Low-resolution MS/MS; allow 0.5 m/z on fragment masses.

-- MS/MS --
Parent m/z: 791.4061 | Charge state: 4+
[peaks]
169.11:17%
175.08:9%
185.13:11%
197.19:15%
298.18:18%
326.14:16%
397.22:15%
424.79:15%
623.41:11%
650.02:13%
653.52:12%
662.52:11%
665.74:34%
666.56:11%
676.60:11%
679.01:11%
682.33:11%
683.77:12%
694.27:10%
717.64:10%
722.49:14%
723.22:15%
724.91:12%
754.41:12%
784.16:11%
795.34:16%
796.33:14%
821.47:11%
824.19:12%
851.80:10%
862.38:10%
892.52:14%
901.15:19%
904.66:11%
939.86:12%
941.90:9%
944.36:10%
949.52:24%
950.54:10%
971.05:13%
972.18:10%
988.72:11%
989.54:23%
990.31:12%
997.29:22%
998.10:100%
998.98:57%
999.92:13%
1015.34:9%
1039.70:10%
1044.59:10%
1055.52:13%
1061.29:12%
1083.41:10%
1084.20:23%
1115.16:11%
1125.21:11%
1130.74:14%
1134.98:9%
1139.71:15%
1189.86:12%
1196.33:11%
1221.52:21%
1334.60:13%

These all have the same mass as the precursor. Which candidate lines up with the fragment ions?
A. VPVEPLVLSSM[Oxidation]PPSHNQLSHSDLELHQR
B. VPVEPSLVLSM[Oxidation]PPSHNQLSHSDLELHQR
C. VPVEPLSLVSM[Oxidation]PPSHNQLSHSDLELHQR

Answer B: VPVEPSLVLSM[Oxidation]PPSHNQLSHSDLELHQR.

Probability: 98%
Ion assignments: 169.11: a2, 175.08: y1, 197.19: b2, 397.22: a4, 665.74: y17^3, 682.33: y5, 795.34: y6, 821.47: b8, 901.15: y15^2, 949.52: y16^2, 997.29: y8, 998.10: y17^2, 1015.34: b19^2, 1083.41: b20^2, 1115.16: y19^2, 1221.52: y10, 1334.60: y11